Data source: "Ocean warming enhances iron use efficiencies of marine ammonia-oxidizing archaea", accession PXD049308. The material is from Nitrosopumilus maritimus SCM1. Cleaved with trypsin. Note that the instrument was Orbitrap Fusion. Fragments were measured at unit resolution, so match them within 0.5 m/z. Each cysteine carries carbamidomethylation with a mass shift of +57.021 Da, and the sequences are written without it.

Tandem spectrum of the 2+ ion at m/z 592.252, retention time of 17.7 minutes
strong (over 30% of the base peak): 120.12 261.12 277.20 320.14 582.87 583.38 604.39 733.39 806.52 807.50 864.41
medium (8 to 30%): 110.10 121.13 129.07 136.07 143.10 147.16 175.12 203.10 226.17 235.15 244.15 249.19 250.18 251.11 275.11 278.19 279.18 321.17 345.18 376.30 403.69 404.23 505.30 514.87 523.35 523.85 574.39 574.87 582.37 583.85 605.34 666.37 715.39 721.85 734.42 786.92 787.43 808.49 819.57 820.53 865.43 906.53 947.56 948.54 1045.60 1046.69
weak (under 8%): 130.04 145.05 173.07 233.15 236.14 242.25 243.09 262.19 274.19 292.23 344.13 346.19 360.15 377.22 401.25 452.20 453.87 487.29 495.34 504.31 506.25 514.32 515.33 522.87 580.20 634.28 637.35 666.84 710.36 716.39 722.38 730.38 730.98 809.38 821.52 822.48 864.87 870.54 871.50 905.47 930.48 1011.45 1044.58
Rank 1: DGFMEVEDNK
Conf.: 99%
Explained intensity: 40% | Bond coverage: 8 of 9 | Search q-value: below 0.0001 | Protein's organism: Nitrosopumilus maritimus | Observed mass: 1182.489 Da | Order not fixed by the main ion series: D1-G2
Fragment ions:
120.12 → imm(F)
733.39 → y6+
582.87 → precursor-H2O++
864.41 → y7+
604.39 → y5+
261.12 → y2+
320.14 → b3+
734.42 → y6+ 13C
505.30 → y4+
376.30 → y3+
129.07 → y1-H2O+
715.39 → y6-H2O+
605.34 → y5+ 13C
147.16 → y1+
244.15 → y2-NH3+
905.47 → b8-H2O+
173.07 → b2+
487.29 → y4-H2O+
1011.45 → y8+
292.23 → a3+
145.05 → a2+
580.20 → b5+
377.22 → y3+ 13C